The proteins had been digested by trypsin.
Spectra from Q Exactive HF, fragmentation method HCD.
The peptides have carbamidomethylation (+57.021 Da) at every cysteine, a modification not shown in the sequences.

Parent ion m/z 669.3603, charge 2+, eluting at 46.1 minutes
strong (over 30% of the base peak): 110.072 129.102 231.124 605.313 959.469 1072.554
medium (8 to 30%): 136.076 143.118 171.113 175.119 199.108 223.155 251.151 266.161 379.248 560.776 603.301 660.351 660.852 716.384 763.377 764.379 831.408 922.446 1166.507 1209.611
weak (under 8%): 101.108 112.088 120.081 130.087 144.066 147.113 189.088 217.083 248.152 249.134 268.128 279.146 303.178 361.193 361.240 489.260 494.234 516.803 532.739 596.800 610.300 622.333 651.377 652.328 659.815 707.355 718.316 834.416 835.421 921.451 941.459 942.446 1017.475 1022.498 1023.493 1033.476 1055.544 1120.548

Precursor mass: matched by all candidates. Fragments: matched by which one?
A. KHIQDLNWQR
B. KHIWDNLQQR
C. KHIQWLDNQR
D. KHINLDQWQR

Which one? A, KHIQDLNWQR. Matching the b and y ions to the spectrum gives 13 for A, 8 for B, 9 for C and 9 for D.

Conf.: near certain
Fragment ions: {"175.119": "y1+", "303.178": "y2+", "489.260": "y3+", "603.301": "y4+", "716.384": "y5+", "831.408": "y6+", "959.469": "y7+", "1072.554": "y8+", "1209.611": "y9+", "605.313": "y9++", "266.161": "b2+", "379.248": "b3+", "622.333": "b5+", "941.459": "y7-H2O+", "942.446": "y7-NH3+", "596.800": "y9-NH3++", "248.152": "b2-H2O+", "249.134": "b2-NH3+", "361.240": "b3-H2O+", "101.108": "a1+", "660.351": "precursor-H2O++", "660.852": "precursor-NH3++", "223.155": "int(HI-CO)", "251.151": "int(HI)", "494.234": "int(HIQD)", "110.072": "Imm-H", "112.088": "Imm-R-NH3"}